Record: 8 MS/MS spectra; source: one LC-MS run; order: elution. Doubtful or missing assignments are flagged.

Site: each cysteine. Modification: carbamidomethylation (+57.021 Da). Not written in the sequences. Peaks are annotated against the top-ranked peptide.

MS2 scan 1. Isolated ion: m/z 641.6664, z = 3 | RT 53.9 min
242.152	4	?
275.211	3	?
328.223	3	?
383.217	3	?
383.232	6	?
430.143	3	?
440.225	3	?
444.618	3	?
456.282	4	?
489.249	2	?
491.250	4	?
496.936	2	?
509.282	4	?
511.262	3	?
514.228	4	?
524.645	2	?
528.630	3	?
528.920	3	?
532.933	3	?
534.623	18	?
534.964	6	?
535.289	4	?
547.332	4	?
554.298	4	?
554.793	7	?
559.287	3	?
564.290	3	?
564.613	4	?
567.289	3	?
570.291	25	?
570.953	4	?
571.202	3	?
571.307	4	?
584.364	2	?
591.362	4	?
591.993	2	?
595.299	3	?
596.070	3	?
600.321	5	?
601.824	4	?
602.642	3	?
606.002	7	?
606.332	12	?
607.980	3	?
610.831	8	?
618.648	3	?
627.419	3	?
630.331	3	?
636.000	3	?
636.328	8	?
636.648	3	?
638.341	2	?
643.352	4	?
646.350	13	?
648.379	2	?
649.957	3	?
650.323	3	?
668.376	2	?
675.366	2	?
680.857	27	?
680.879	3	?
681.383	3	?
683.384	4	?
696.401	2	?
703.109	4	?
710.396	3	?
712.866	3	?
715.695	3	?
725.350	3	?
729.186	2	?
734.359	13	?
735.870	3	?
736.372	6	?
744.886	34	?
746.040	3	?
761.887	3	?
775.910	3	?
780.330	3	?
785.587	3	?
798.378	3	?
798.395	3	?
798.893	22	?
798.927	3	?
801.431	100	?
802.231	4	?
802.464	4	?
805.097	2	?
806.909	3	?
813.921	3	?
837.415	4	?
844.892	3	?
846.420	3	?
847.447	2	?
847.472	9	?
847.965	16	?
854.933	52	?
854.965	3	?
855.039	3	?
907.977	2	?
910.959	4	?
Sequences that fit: no confident match

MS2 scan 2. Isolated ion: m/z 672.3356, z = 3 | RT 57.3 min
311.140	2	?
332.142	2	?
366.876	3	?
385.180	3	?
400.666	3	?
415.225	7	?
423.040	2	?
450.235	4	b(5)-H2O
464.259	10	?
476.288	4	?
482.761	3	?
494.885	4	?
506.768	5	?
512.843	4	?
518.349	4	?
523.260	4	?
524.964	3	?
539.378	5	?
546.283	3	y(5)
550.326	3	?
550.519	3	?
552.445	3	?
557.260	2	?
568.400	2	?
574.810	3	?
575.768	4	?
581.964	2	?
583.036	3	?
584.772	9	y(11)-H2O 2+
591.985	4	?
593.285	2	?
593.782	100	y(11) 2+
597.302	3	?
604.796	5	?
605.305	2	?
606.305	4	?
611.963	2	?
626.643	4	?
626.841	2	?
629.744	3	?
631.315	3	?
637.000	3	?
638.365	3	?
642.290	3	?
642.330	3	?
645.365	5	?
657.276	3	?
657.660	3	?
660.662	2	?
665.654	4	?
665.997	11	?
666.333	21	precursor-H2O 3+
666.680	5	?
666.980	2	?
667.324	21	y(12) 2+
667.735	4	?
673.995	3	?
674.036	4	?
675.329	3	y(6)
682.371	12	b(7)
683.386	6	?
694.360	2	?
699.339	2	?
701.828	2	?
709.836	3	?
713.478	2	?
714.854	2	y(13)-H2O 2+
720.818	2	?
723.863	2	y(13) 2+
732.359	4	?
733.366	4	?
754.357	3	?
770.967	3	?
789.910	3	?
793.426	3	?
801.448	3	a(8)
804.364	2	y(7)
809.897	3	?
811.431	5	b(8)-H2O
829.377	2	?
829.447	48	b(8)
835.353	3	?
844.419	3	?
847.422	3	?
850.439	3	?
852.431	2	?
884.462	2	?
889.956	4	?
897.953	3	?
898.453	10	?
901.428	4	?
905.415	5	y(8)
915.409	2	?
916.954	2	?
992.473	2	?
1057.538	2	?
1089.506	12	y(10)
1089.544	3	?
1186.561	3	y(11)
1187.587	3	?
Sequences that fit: {"SPPSVTLFPPSTEELN[Deamidated]GNK": "60%", "SPPSVTLFPPSTEELNGN[Deamidated]K": "10%"}
Same sequence; the site is what is uncertain.

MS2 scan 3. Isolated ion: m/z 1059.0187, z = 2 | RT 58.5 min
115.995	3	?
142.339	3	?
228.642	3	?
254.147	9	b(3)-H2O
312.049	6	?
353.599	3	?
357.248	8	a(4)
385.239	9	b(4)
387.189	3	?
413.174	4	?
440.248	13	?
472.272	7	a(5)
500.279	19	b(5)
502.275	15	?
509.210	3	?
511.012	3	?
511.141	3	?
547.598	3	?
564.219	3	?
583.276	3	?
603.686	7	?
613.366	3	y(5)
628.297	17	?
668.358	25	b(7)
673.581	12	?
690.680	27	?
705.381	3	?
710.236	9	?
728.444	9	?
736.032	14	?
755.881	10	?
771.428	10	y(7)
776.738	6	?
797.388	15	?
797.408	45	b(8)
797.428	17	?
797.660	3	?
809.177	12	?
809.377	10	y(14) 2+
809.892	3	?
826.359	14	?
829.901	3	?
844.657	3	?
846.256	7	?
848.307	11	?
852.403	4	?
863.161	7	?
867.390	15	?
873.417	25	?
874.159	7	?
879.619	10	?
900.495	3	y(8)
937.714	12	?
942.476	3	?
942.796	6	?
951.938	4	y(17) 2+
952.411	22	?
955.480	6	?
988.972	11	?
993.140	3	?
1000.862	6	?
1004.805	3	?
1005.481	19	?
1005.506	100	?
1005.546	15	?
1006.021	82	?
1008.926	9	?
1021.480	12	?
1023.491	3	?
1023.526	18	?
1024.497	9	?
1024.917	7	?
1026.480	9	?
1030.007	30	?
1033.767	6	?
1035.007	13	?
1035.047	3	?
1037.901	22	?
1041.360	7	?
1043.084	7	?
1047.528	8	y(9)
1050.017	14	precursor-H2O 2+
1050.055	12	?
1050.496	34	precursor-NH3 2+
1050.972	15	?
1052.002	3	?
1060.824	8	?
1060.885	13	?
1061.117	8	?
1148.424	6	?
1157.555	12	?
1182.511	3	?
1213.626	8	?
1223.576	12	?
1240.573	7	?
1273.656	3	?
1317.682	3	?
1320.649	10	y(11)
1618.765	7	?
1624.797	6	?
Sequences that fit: {"ITGLDPAEP[Oxidation]CFEGTPELVR": "30%"}

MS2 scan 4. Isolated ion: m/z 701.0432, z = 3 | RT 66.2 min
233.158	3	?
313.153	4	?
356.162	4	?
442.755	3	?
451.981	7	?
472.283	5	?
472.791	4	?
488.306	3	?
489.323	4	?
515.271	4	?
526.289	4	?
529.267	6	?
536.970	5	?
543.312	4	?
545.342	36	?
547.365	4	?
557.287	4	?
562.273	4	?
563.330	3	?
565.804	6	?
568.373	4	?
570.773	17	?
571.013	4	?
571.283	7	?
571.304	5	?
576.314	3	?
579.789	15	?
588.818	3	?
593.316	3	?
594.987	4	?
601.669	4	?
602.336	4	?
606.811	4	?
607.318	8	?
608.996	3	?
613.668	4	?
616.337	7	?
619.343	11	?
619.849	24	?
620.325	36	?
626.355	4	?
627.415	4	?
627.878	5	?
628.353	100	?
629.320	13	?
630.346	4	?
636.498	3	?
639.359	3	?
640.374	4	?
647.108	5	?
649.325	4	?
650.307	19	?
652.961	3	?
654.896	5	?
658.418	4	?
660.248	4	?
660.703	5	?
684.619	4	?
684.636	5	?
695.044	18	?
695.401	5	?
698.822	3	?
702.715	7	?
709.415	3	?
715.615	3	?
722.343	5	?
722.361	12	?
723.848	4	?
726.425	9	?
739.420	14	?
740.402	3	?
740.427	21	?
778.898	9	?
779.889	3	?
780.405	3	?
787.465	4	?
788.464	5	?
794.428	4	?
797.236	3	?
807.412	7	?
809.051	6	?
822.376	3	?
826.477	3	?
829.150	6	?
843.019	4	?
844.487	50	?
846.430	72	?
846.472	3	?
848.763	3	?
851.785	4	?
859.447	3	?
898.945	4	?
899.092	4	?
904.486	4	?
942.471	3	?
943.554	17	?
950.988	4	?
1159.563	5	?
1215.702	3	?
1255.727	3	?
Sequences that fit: no confident match

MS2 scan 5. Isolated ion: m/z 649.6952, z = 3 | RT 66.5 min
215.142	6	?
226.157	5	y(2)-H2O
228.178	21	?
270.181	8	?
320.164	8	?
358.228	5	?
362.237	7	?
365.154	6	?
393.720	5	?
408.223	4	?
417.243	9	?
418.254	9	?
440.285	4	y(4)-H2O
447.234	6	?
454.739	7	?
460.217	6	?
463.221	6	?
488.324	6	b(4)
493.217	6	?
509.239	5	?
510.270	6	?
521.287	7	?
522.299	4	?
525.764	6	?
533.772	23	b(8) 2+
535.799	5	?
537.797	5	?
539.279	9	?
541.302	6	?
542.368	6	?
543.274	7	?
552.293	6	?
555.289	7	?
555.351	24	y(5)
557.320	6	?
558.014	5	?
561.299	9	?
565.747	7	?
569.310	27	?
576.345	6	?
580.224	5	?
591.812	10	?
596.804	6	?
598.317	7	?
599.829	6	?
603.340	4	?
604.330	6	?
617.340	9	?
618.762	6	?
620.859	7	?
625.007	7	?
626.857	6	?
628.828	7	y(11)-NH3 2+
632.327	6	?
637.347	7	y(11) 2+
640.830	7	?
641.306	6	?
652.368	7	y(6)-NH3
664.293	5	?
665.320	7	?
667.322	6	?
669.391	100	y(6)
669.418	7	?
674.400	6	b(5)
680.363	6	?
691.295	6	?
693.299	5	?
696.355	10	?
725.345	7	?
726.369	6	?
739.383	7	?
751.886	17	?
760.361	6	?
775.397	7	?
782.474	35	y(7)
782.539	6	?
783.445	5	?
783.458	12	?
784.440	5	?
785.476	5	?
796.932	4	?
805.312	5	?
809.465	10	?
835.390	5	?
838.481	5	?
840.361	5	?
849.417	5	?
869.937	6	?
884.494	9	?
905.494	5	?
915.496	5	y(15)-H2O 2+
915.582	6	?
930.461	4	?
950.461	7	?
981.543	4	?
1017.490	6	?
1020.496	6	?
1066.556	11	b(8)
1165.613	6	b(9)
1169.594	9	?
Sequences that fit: {"VKFLWYN[Deamidated]NVINPTLPK": "45%", "VKFLWYNN[Deamidated]VINPTLPK": "40%"}
Same sequence; the site is what is uncertain.

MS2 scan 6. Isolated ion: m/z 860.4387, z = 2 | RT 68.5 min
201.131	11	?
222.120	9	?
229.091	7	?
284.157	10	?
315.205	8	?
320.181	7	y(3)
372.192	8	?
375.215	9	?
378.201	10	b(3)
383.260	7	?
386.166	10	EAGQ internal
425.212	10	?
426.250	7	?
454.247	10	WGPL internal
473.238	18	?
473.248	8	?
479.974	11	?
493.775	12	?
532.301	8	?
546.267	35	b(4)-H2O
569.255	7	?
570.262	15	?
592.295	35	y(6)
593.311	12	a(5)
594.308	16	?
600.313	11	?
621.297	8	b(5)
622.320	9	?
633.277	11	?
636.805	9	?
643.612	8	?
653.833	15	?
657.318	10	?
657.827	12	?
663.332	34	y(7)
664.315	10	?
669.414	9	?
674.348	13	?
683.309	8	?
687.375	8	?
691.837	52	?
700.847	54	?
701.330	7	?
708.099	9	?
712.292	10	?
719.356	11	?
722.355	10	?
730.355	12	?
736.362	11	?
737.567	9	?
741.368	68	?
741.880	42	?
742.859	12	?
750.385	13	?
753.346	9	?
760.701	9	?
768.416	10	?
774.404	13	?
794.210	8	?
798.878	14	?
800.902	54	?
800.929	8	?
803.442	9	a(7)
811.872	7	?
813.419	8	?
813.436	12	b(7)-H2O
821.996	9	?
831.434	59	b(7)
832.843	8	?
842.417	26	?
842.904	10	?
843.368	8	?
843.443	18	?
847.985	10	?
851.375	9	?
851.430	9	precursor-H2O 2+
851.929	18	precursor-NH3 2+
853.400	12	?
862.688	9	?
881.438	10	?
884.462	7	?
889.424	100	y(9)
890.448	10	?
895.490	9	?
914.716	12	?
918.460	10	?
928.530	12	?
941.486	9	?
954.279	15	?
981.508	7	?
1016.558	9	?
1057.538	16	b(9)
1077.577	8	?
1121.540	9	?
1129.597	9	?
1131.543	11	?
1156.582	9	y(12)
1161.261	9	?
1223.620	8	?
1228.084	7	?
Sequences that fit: {"YLTWGPLPEAGQSVTT": "80%"}

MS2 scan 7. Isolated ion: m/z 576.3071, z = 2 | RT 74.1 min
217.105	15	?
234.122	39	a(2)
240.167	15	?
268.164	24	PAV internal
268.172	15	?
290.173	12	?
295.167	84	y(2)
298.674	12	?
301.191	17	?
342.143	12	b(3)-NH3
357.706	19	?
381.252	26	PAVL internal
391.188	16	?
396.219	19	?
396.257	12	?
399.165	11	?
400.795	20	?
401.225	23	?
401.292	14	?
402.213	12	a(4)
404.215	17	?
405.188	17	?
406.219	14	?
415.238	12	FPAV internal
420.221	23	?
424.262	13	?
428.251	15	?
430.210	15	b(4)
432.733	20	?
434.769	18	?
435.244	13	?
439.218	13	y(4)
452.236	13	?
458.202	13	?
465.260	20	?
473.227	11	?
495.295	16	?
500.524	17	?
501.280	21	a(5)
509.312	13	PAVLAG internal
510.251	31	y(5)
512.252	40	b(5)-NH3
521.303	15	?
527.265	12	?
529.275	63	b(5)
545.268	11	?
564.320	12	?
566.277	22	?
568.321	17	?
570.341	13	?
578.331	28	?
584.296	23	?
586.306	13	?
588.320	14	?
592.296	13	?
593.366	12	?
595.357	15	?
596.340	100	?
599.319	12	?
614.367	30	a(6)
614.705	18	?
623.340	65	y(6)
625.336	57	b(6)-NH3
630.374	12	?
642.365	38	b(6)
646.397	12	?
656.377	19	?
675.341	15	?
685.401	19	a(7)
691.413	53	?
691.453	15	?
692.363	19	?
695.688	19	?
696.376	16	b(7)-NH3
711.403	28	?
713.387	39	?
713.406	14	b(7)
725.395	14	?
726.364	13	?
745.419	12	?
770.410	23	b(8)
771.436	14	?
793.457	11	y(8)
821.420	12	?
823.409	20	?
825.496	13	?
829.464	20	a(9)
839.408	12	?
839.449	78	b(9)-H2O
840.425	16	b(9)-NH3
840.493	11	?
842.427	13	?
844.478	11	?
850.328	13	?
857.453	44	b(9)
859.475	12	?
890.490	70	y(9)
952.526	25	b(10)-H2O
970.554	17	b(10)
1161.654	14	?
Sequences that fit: {"NFPAVLAGSLY": "99%"}

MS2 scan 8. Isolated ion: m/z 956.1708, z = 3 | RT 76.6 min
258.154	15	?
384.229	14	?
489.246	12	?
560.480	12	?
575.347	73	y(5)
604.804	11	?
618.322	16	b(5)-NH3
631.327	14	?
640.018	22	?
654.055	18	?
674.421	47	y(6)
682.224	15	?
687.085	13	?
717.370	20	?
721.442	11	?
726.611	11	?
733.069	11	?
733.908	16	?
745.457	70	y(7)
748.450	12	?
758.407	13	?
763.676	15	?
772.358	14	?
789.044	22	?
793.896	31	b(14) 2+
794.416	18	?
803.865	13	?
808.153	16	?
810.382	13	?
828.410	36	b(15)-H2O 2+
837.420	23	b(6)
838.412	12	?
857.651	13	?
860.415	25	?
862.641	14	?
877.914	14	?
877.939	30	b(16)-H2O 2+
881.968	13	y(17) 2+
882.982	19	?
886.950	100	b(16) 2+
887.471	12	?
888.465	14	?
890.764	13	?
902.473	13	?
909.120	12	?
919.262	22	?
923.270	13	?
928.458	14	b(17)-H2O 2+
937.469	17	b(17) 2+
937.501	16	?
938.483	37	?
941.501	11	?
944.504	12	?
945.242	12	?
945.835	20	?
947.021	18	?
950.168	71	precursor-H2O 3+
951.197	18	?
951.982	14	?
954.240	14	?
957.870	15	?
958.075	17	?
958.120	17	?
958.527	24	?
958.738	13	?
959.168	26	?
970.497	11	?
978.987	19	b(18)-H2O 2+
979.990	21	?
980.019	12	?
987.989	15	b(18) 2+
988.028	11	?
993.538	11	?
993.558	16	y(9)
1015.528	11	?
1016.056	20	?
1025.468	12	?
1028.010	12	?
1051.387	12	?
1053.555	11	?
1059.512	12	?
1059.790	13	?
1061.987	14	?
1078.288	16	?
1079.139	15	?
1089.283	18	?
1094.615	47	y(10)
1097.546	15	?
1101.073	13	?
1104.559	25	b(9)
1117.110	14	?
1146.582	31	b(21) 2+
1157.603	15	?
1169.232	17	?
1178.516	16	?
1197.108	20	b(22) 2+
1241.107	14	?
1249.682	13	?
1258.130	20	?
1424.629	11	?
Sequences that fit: {"EKYLTW[Oxidation]GPLPEAGQSVTTFAVTSVLR": "25%", "EKYLTWGP[Oxidation]LPEAGQSVTTFAVTSVLR": "15%"}
Same sequence; the site is what is uncertain.

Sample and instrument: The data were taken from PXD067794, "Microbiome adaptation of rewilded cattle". The origin of the sample is Bos taurus. Sample details: material: feces; setting: rewilded free-ranging herd, forest and coastal foraging; extract: microbial cell protein, in-gel tryptic digest. The protease here was trypsin. The data come from timsTOF Pro.